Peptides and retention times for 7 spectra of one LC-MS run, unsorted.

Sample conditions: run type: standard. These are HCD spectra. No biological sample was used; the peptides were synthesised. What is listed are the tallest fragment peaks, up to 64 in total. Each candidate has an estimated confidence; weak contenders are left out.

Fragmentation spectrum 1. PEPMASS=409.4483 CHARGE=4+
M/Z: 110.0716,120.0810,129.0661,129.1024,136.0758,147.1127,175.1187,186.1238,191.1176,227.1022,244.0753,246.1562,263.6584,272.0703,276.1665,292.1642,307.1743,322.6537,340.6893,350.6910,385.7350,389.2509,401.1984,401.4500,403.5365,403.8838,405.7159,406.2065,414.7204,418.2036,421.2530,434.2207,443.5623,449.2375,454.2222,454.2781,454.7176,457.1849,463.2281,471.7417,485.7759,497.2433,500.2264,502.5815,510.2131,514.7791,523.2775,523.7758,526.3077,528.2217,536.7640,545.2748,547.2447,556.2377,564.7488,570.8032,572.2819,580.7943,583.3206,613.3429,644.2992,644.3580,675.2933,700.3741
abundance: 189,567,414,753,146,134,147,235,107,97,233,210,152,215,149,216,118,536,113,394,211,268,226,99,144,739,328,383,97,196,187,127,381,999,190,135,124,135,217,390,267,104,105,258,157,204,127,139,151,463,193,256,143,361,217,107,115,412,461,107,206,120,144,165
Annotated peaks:
y1	175.12
y2	276.17
y3	389.25
y4	526.31
y4^2+	263.66
y5	613.34
y5^2+	307.17
y6	700.37
y6^2+	350.69
y7^2+	414.72
y8^2+	471.74
y9^2+	545.27
y10^2+	580.79
y12^3+	449.24
y13^3+	502.58
y3-H2O^2+	186.12
y7-H2O^2+	405.72
y7-NH3^2+	406.21
y8-NH3^2+	463.23
y9-NH3^2+	536.76
y10-NH3^2+	572.28
b2-H2O	272.07
b4-H2O	457.18
b5-H2O	528.22
b6-H2O	675.29
imm(H)	110.07
imm(F)	120.08
Peptide candidates:
- EC[+57.0215]GKAFNQSSHLTR - very high
Eluted at 14.9 min

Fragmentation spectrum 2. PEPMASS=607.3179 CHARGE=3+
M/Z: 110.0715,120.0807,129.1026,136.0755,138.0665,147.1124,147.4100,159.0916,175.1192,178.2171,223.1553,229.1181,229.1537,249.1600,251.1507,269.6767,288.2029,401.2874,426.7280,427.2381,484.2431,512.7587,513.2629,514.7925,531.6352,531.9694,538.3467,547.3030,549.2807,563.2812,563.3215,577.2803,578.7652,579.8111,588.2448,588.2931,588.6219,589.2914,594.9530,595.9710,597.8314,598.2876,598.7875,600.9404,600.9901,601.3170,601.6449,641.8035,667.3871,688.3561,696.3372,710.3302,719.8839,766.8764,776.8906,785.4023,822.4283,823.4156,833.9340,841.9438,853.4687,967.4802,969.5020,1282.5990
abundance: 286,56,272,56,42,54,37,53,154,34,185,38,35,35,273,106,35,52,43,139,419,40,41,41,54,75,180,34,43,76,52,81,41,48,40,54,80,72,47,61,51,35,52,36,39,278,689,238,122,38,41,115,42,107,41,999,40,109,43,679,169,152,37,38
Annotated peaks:
y1	175.12
y2	288.20
y3	401.29
y4	538.35
y4^2+	269.68
y5	667.39
y6	853.47
y6^2+	427.24
y11^2+	719.88
y12^2+	785.40
y13^2+	841.94
b2	251.15
b7^2+	426.73
b8	967.48
b8^2+	484.24
b9^2+	577.28
b10	1282.60
b10^2+	641.80
b11^2+	710.33
b12^2+	766.88
b13^2+	823.42
y12-NH3^2+	776.89
a2	223.16
p-H2O^3+	601.32
p-NH3^3+	601.64
imm(H)	110.07
imm(W)	159.09
Peptide candidates:
- HLMRVSQDWEHLIR - very high
Eluted at 35.8 min

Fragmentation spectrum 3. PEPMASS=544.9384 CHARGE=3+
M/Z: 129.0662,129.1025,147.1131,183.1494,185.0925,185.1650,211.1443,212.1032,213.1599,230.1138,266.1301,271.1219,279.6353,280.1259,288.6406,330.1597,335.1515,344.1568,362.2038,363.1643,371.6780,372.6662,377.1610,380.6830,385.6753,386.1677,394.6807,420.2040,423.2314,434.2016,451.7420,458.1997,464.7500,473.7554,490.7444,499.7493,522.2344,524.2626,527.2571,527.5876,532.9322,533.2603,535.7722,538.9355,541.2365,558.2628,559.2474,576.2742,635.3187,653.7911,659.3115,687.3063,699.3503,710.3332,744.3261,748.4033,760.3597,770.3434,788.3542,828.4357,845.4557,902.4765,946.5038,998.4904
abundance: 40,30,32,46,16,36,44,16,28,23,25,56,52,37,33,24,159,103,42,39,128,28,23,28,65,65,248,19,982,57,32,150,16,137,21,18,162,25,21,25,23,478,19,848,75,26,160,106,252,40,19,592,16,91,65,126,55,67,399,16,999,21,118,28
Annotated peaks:
y1	147.11
y3	362.20
y4	522.23
y5	635.32
y6	748.40
y7	845.46
y7^2+	423.23
y8	946.50
y8^2+	473.76
b4	458.20
b5	559.25
b5^2+	280.13
b6	687.31
b6^2+	344.16
b7	788.35
b7^2+	394.68
b9	998.49
b9^2+	499.75
y1-H2O	129.10
y7-NH3	828.44
y8-H2O^2+	464.75
b5-H2O	541.24
b5-H2O^2+	271.12
b6-H2O^2+	335.15
b7-H2O	770.34
b7-H2O^2+	385.68
b7-NH3^2+	386.17
b8-H2O^2+	434.20
b9-H2O^2+	490.74
a6	659.31
a7	760.36
p-H2O^3+	538.94
PL-CO internal	183.15
PL internal	211.14
TQ-H2O internal	212.10
TQ internal	230.11
PLLC[+57.0215]SQ internal	699.35
Peptide candidates:
- RDADTQTPLLC[+57.0215]SQK - very high
Eluted at 23.4 min

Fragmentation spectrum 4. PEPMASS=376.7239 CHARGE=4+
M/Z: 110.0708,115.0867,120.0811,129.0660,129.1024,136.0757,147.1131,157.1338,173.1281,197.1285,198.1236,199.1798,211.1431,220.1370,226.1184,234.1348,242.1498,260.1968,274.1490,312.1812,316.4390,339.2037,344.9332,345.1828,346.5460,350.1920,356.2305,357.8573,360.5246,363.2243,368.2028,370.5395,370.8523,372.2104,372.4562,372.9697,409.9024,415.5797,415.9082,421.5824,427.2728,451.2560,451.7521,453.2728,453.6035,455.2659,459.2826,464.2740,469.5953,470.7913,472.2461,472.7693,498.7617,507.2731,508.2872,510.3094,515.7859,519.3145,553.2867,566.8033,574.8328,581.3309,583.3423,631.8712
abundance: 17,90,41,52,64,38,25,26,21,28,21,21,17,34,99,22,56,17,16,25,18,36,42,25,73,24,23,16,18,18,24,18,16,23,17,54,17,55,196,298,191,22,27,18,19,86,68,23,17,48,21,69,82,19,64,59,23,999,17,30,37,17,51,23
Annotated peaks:
y1	147.11
y7^2+	427.27
y8^2+	470.79
y9^2+	519.31
y9^3+	346.55
y10^2+	583.34
y11^2+	631.87
y11^3+	421.58
y11^4+	316.44
y12^3+	459.28
b2	129.07
b3	242.15
b4	339.20
y1-H2O	129.10
y9-H2O^2+	510.31
y10-NH3^2+	574.83
PQ-CO internal	198.12
LP internal	211.14
PQ internal	226.12
Peptide candidates:
- GALPQPSPSRLRPK - very high
Eluted at 22.2 min

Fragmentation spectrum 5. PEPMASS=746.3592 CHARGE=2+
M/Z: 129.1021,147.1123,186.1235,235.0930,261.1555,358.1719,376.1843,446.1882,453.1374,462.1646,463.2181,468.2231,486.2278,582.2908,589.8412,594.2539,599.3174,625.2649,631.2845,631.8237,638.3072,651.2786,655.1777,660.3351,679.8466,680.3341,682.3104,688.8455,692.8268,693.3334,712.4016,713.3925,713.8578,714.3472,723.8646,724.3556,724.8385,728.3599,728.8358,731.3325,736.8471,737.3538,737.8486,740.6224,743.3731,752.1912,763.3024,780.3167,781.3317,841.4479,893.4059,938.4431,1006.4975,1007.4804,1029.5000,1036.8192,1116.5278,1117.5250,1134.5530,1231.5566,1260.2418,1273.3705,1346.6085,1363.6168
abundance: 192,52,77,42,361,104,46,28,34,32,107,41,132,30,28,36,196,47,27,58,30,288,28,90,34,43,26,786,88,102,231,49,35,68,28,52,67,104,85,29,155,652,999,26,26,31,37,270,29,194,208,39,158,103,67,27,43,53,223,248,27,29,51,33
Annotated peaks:
y1	147.11
y2	261.16
y3	376.18
y4	463.22
y5	594.25
y6	651.28
y7	780.32
y8	893.41
y9	1006.50
y10	1134.55
y11^2+	631.82
y12^2+	660.34
y13^2+	688.85
b4	358.17
b5	486.23
b6	599.32
b7	712.40
b8	841.45
b10	1029.50
b11	1116.53
b12	1231.56
y1-H2O	129.10
y4-NH3	446.19
y7-NH3	763.30
y10-NH3	1117.53
y13-H2O^2+	679.85
y13-NH3^2+	680.33
b5-H2O	468.22
b6-NH3	582.29
p-H2O^2+	737.35
p-NH3^2+	737.85
GK internal	186.12
Peptide candidates:
- DGGKQLLEGMSDNK - very high
Eluted at 27.3 min

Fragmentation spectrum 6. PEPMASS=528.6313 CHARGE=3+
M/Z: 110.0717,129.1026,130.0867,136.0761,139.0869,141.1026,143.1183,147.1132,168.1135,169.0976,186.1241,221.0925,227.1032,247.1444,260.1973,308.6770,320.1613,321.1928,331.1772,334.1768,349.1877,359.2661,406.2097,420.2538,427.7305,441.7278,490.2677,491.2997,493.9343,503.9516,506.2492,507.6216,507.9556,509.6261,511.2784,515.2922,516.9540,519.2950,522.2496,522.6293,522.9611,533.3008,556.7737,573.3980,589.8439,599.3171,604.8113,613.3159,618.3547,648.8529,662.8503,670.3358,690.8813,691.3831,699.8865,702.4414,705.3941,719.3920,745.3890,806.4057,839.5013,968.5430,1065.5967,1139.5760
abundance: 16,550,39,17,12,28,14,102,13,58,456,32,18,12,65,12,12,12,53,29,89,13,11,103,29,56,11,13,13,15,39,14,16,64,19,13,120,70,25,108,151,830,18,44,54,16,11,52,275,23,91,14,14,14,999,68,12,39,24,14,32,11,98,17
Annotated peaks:
y1	147.11
y2	260.20
y3	359.27
y5	573.40
y6	702.44
y7	839.50
y7^2+	420.25
y8	968.54
y9	1065.60
y9^2+	533.30
y10^2+	589.84
y11^2+	618.35
y12^2+	699.89
y13^3+	509.63
b2	186.12
b3	349.19
b4	406.21
b5	519.30
b6^2+	308.68
b7	745.39
b8^2+	441.73
b9^2+	506.25
b10^2+	556.77
b11^2+	613.32
b12^2+	662.85
b13^2+	719.39
y1-H2O	129.10
y1-NH3	130.09
y12-H2O^2+	690.88
b2-H2O	168.11
b2-NH3	169.10
b3-H2O	331.18
b6-NH3	599.32
a3	321.19
a5	491.30
p-H2O^3+	522.63
p-NH3^3+	522.96
YG internal	221.09
PE internal	227.10
YGI internal	334.18
imm(H)	110.07
imm(Y)	136.08
y12-H2O^2+ isotope	691.38
Peptide candidates:
- GKYGIPEHETLVLK - very high
Eluted at 30.0 min

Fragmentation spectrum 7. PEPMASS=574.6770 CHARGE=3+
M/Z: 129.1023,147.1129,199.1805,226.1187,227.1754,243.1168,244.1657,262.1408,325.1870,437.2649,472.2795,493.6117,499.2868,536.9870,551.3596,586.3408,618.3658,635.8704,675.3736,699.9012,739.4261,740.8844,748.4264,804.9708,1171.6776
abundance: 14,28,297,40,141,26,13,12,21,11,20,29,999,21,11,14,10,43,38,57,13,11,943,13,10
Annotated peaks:
y1	147.11
y2	262.14
y4	472.28
y9	1171.68
y9^2+	586.34
y10^2+	635.87
y11^2+	699.90
y12^2+	748.43
y12^3+	499.29
y13^2+	804.97
y13^3+	536.99
b2	227.18
b5	551.36
y1-H2O	129.10
y12-H2O^2+	739.43
a2	199.18
PQ internal	226.12
PQV internal	325.19
Peptide candidates:
- LLPQVLLMRWPLDK - very high
Eluted at 55.8 min